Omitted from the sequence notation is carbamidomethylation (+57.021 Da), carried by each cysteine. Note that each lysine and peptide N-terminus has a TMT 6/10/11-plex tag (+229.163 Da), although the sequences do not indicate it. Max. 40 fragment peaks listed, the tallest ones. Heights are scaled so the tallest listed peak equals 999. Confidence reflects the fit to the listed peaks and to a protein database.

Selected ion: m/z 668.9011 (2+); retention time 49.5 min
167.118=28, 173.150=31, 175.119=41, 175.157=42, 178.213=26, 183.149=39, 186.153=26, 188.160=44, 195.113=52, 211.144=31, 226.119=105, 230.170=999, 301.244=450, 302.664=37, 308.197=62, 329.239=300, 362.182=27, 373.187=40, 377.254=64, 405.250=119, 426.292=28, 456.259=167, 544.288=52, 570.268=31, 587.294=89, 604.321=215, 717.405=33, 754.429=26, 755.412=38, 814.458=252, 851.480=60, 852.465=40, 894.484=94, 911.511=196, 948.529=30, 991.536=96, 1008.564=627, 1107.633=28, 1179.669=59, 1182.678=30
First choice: VPPPLPQFGR
Match probability: 99%
Molecular formula: C61[13C]4H102N15[15N]O14 | Bond coverage: 6 of 9 | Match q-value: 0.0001 | Protein match: Creatine kinase S-type, mitochondrial (Ckmt2, Q6P8J7) | Position in protein: 409-418 | Taxon: Mus musculus | Measured neutral mass: 1335.788 Da | Residues the ladder does not order: P6-G9
Fragment assignments:
175.119: y1
604.321: y5
302.664: y5^2
717.405: y6
814.458: y7
911.511: y8
456.259: y8^2
1008.564: y9
329.239: b1
426.292: b2
362.182: y3-17
587.294: y5-17
894.484: y8-17
991.536: y9-17
301.244: a1
167.118: int(PP-28)
183.149: int(PL-28)
195.113: int(PP)
211.144: int(PL)
226.119: int(PQ)
308.197: int(PPL)
373.187: int(PQF)
405.250: int(PPPL)
230.170: intact tag

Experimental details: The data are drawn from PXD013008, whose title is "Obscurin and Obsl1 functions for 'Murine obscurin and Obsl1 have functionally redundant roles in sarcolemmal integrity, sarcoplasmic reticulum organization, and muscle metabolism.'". Species sampled: Mus musculus. The sample: run type: fraction series; material: soleus muscle. Proteolysis: trypsin. Peptides were fragmented with HCD and the spectra were recorded on LTQ Orbitrap Elite.